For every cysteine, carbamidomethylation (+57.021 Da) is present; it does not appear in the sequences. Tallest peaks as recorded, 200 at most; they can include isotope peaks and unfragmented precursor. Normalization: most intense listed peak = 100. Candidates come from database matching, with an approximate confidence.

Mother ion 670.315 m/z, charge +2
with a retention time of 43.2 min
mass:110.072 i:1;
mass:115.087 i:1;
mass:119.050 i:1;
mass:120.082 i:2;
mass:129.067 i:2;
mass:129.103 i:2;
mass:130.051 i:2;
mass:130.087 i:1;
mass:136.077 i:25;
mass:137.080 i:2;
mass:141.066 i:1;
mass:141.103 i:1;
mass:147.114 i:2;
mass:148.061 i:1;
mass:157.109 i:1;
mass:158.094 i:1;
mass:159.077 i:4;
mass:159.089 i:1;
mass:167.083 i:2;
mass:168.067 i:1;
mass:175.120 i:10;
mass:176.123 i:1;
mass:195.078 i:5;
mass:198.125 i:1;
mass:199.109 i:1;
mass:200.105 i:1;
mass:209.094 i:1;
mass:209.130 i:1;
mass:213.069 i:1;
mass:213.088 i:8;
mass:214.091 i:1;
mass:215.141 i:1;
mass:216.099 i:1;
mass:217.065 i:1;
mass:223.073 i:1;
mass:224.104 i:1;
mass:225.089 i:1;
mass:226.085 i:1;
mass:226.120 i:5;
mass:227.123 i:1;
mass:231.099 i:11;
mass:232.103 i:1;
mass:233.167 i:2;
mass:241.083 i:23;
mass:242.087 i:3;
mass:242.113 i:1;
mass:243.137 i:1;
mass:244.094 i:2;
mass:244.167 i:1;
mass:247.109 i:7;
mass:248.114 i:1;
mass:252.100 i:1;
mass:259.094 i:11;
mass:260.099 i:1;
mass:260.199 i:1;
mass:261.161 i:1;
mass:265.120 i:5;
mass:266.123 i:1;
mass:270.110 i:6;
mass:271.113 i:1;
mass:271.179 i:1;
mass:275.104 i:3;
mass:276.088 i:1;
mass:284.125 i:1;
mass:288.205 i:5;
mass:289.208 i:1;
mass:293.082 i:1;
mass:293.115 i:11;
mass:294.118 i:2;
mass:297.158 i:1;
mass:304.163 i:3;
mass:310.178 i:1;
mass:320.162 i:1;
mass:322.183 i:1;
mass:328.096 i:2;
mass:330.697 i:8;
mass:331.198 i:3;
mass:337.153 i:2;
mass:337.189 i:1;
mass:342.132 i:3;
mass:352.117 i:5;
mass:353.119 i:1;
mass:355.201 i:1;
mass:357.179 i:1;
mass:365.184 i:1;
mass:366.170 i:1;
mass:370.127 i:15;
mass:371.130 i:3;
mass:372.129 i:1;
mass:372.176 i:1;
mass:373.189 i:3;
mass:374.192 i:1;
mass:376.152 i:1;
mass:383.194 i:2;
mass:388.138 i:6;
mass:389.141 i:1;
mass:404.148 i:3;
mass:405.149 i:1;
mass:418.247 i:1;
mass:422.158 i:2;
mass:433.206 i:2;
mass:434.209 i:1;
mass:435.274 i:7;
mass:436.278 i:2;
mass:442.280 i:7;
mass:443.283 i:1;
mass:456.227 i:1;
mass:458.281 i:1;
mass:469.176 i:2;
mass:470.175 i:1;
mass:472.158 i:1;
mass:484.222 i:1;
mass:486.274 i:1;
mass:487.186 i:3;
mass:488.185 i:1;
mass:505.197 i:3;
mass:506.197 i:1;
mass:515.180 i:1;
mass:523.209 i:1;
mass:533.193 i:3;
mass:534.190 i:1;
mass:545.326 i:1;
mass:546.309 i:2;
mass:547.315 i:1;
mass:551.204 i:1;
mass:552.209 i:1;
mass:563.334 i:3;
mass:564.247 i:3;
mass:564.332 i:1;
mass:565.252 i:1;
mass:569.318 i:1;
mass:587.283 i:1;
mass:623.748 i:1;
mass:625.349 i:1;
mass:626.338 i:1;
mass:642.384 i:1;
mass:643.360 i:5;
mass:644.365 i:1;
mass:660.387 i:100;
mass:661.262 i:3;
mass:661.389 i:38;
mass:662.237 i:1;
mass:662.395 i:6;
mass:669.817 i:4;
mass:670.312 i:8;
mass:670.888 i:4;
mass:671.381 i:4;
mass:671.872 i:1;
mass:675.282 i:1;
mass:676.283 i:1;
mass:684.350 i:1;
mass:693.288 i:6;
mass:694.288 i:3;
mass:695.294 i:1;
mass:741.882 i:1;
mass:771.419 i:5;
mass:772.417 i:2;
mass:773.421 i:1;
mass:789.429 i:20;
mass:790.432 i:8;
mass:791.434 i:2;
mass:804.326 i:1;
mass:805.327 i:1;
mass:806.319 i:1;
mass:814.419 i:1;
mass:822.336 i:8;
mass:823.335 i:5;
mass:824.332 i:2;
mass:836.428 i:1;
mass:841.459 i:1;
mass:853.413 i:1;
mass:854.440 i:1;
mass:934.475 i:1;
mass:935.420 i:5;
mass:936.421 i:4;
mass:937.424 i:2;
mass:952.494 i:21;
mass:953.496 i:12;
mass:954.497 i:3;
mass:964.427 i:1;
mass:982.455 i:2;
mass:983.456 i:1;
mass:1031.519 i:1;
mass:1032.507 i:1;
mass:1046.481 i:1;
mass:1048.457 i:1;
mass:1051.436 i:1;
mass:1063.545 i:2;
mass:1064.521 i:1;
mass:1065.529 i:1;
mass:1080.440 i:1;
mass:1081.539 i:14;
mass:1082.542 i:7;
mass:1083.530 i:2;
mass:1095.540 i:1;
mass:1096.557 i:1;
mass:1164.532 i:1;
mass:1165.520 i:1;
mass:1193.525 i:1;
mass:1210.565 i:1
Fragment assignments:
175.12 → y1
288.21 → y2
435.27 → y3
563.33 → y4
660.39 → y5
330.70 → y5^2
789.43 → y6
952.49 → y7
1081.54 → y8
259.09 → b2
388.14 → b3
551.20 → b4
1165.52 → b9
157.11 → y1-H2O
158.09 → y1-NH3
271.18 → y2-NH3
418.25 → y3-NH3
545.33 → y4-H2O
546.31 → y4-NH3
643.36 → y5-NH3
322.18 → y5-NH3^2
771.42 → y6-H2O
934.48 → y7-H2O
1064.52 → y8-NH3
241.08 → b2-H2O
370.13 → b3-H2O
533.19 → b4-H2O
662.24 → b5-H2O
231.10 → a2
523.21 → a4
670.31 → precursor^2
198.13 → int PQ-CO
226.12 → int PQ
233.17 → int FL-CO
261.16 → int FL
265.12 → int EY-CO
275.10 → int EY-H2O
293.12 → int EY
373.19 → int PQF
404.15 → int EEY-H2O
422.16 → int EEY
486.27 → int PQFL
120.08 → imm(F)
136.08 → imm(Y)
137.08 → imm(Y) M+1
176.12 → y1 M+1
227.12 → int PQ M+1
232.10 → a2 M+1
242.09 → b2-H2O M+1
260.10 → b2 M+1
266.12 → int EY-CO M+1
289.21 → y2 M+1
294.12 → int EY M+1
331.20 → y5^2 M+1
371.13 → b3-H2O M+1
374.19 → int PQF M+1
389.14 → b3 M+1
405.15 → int EEY-H2O M+1
436.28 → y3 M+1
547.32 → y4-NH3 M+1
552.21 → b4 M+1
644.37 → y5-NH3 M+1
661.39 → y5 M+1
662.40 → y5 M+2
772.42 → y6-H2O M+1
773.42 → y6-H2O M+2
790.43 → y6 M+1
791.43 → y6 M+2
953.50 → y7 M+1
954.50 → y7 M+2
1065.53 → y8-NH3 M+1
1082.54 → y8 M+1
Leading candidate: EEEYEPQFLR - 0.99
Mods: none
Share of listed intensity explained: 69%
Source protein: Syncoilin (SYNC, Q9H7C4)
Residues the ladder does not order: none

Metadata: organism=Homo sapiens. The fragments were produced by HCD.